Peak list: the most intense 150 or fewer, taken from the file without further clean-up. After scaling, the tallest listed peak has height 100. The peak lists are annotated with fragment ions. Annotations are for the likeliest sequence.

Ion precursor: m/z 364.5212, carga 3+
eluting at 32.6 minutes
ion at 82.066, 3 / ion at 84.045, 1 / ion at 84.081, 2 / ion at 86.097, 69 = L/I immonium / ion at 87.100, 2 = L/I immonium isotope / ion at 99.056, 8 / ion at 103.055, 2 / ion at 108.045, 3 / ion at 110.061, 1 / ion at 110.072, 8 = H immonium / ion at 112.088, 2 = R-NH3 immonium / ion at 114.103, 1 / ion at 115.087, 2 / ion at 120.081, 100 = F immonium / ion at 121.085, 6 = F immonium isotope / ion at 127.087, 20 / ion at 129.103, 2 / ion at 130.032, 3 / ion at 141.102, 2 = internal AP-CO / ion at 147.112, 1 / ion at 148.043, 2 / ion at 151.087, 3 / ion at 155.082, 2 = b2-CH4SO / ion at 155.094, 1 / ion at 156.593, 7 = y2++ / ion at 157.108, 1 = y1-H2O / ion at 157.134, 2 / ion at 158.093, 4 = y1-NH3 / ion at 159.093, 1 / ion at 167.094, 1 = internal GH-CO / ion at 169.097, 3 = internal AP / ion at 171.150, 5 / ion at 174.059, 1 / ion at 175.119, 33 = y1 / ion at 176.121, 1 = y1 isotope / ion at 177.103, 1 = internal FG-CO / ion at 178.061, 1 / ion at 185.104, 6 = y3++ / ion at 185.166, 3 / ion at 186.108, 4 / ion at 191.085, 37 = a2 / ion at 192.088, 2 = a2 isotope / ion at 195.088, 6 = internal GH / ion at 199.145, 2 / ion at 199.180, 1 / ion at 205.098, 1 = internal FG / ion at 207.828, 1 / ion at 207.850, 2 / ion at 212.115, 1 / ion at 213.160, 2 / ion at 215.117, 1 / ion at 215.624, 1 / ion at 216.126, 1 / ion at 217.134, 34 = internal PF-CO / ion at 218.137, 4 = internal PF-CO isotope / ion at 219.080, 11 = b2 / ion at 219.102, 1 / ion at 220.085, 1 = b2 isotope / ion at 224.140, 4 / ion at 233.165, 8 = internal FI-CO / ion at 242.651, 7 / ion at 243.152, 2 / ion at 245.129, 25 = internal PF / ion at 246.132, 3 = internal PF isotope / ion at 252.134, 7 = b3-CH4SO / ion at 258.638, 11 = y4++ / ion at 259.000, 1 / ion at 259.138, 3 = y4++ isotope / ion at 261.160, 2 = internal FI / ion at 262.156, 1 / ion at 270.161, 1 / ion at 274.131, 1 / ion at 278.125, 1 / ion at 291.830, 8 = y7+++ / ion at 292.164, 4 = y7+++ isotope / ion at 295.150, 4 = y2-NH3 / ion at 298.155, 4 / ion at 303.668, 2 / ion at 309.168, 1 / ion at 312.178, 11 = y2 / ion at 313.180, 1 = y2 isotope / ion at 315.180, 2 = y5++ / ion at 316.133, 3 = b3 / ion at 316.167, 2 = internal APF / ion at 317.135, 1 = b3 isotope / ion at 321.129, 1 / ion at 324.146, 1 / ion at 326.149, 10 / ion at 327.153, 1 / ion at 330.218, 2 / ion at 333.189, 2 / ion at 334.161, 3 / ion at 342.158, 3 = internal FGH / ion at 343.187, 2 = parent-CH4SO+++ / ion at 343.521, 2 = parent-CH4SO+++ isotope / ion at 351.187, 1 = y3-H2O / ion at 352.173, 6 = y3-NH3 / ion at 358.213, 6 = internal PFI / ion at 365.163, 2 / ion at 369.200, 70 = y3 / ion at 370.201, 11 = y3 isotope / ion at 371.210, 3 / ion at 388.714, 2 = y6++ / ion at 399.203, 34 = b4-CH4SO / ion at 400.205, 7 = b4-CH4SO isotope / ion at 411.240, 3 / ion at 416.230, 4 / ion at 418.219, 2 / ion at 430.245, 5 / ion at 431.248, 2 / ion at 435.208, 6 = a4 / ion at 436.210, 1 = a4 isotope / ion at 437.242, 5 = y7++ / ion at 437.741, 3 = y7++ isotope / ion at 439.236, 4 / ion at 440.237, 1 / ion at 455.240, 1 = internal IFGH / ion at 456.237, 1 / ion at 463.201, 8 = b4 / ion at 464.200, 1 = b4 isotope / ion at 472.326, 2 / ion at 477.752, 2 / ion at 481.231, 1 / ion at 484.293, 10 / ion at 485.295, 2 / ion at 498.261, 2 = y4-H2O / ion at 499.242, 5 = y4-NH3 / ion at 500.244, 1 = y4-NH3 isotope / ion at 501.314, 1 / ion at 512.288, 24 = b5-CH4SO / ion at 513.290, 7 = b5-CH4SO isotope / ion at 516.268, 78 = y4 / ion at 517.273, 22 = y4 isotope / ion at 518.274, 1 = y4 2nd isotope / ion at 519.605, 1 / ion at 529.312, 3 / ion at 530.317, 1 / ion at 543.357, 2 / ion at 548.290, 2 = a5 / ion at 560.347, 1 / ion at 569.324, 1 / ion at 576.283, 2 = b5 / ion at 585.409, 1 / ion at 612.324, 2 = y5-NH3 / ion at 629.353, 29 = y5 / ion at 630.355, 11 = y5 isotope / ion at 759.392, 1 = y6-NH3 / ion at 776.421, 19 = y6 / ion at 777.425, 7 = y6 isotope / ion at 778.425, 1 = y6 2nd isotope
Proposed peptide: M(+15.99)APFIFGHR
Probability: 99%
Close rivals: none
Modifications: oxidation on M1; Precursor mass error: +3.2 ppm; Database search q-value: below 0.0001; Residues whose order the peaks leave open: M1-A2

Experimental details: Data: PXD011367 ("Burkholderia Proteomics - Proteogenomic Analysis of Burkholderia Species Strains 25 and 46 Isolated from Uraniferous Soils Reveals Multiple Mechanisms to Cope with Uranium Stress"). The sample is from Burkholderia sp. H5.7(2011). Proteolysis: trypsin. MS used: Q Exactive.